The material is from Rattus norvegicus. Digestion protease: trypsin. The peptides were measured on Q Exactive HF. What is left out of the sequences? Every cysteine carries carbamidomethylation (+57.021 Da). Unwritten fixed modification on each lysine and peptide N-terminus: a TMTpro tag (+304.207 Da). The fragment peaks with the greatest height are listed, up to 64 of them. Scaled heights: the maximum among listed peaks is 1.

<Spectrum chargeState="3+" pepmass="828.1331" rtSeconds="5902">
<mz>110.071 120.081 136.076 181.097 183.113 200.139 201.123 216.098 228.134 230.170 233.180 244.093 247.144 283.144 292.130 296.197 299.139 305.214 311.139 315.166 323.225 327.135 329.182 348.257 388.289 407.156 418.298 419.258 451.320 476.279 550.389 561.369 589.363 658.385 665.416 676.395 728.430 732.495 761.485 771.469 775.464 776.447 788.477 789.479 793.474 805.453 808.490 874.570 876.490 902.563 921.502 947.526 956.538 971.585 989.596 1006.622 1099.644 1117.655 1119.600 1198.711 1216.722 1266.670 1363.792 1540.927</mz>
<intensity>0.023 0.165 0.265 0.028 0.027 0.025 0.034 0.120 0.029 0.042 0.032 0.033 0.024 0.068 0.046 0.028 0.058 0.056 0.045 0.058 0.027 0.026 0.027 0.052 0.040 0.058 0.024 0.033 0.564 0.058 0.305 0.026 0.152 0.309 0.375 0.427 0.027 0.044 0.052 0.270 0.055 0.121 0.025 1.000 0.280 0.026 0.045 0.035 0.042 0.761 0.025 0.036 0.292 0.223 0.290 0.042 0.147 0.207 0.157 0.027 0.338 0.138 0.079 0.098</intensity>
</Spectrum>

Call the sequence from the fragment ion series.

The precursor m/z of 828.1331 at charge 3+ translates to a neutral mass of 2481.377 Da.

y fragments, read from the C-terminus, starting with one water and one proton (19.018):
y1 451.320: +432.302 = K(+304.21)
y2 550.389: +99.069 = V
y3 665.416: +115.027 = D
y4 793.474: +128.058 = Q
y5 956.538: +163.064 = Y
y6 1119.600: +163.062 = Y
y7 1266.670: +147.070 = F
Final y -> MH+: 1215.71 = an unresolved gap

We read the b series from the N-terminus, starting from a proton (1.007):
b1 419.258: +418.251 = N with the terminal +304.21
b2 476.279: +57.021 = G
b3 589.363: +113.084 = L/I
b4 676.395: +87.032 = S
b5 789.479: +113.084 = L/I
b6 902.563: +113.084 = L/I
b7 989.596: +87.033 = S
b8 1117.655: +128.059 = Q
b9 1216.722: +99.067 = V
b10 1363.792: +147.070 = F

Match: NGLSLISQVFYYQDVK, calculated mass 2481.376 Da. Telling L from I takes more than these masses.

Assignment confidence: 99%
What each peak is:
120.08,F immonium
136.08,Y immonium
183.11,internal-LS-18
200.14,internal-QV-28
201.12,internal-LS
216.10,internal-SQ
228.13,internal-QV
244.09,internal-QD
247.14,internal-VF
283.14,internal-FY-28
292.13,internal-YQ
299.14,internal-YY-28
305.21,intact tag
311.14,internal-FY
315.17,internal-SQV
327.14,internal-YY
329.18,internal-ISQ
407.16,internal-YQD
419.26,b1
451.32,y1
476.28,b2
550.39,y2
561.37,a3
589.36,b3
658.39,b4-18
665.42,y3
676.40,b4
761.49,a5
771.47,b5-18
775.46,y4-18
776.45,y4-17
789.48,b5
793.47,y4
874.57,a6
902.56,b6
947.53,y13(2+)
956.54,y5
971.59,b7-18
989.60,b7
1099.64,b8-18
1117.66,b8
1119.60,y6
1198.71,b9-18
1216.72,b9
1266.67,y7
1363.79,b10